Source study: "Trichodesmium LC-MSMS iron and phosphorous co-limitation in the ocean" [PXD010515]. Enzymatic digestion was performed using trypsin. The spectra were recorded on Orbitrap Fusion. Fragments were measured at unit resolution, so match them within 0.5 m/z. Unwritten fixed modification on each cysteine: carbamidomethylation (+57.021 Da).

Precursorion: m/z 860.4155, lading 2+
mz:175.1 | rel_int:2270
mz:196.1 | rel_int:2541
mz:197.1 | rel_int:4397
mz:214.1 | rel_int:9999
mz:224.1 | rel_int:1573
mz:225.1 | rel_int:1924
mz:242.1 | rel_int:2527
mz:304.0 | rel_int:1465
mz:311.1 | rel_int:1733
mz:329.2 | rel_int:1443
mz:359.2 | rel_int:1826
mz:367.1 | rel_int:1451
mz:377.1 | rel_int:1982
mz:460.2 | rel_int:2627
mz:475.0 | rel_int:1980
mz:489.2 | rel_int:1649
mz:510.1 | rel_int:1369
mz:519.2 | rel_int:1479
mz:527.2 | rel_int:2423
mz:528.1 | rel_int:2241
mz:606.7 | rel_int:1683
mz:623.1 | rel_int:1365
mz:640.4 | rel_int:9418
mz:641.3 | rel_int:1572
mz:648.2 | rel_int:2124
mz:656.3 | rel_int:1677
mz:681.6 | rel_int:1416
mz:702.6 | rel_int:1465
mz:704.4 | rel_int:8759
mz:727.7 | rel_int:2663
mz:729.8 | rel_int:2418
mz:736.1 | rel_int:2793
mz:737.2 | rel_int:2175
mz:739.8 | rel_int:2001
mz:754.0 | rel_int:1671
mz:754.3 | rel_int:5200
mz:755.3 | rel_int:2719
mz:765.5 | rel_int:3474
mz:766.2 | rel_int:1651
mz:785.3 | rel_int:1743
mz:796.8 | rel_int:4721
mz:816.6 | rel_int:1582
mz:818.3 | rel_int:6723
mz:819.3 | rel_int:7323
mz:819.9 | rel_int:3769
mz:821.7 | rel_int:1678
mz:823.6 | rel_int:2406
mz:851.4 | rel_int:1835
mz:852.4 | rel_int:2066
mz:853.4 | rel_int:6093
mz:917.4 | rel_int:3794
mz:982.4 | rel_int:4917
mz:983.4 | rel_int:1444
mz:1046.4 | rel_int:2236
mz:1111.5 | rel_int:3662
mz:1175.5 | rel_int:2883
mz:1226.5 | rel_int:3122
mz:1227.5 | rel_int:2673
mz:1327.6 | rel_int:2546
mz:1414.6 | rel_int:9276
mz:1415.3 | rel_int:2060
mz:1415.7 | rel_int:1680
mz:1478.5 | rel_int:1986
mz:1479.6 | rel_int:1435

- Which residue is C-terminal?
  R, arginine.

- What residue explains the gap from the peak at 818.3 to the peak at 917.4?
  Spacing 99.1 -> valine (V), residue mass 99.1.

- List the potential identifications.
  QISTDEEVNPM[Oxidation]TLAR
Conf.: 0.99

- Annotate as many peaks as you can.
  y1 at 175.1, a2 at 214.1, b2-H2O at 224.1, b2-NH3 at 225.1, b2 at 242.1, b3-H2O at 311.1, b3 at 329.2, y3 at 359.2, y4 at 460.2, b5-H2O at 527.2, b6-H2O at 656.3, y6 at 704.4, y13++ at 739.8, b7-H2O at 785.3, y14++ at 796.8, y7 at 818.3, prec-H2O++ at 851.4, y8 at 917.4, y9 at 1046.4, y10 at 1175.5, y13 at 1478.5, y13 13C at 1479.6

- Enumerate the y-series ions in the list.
  y1, y3, y4, y6, y7, y8, y9, y10, y13 and y14.

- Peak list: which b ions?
  b2 and b3.